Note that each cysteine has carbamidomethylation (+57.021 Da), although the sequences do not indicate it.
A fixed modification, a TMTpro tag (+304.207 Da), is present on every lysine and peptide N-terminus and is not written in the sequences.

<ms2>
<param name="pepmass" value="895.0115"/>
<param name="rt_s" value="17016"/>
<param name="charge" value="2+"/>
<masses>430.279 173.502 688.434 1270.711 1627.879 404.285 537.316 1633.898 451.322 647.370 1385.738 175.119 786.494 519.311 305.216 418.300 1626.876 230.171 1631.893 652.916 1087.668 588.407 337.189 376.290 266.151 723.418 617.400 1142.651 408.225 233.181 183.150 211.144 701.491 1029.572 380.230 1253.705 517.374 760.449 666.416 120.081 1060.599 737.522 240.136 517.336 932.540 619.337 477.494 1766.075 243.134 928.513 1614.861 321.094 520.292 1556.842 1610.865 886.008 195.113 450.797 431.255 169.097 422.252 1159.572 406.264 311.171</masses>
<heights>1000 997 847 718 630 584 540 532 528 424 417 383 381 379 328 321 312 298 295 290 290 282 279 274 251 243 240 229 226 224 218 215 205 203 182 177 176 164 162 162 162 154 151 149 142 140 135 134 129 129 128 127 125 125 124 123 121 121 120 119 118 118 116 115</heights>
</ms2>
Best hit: VDQLTAQLADLAAR
Probability: 0.99
Elemental formula: C71[13C]7H134N20[15N]2O25 | Bond coverage: 8 of 13 | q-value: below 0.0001 | From protein: Vinculin (Vcl, Q64727) | Location: 548-561
Labelled peaks: 430.279: y4, 1270.711: y12, 404.285: b1, 647.370: b3, 1385.738: y13, 175.119: y1, 519.311: b2, 305.216: cleaved tag, 376.290: a1, 1142.651: y11, 1029.572: y10, 760.449: b4, 1060.599: b7, 932.540: b6, 886.008: precursor-H2O 2+
Probable co-eluting peptide: KPAAGLSAAPVPPAAAPLLDFSSDSVPPAPR, charge 4, m/z 894.76; its peaks: 537.316: y5, 723.418: y7, 1159.572: y11, 1766.075: b13

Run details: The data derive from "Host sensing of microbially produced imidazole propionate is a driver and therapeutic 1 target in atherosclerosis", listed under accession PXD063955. The sample is from Mus musculus. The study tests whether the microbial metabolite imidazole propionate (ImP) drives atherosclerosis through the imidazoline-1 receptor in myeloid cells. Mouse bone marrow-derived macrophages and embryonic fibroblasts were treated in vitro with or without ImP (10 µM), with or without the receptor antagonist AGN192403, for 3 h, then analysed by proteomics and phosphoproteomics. Proteolysis: trypsin. Acquisition details: instrument Orbitrap Fusion, fragmentation HCD.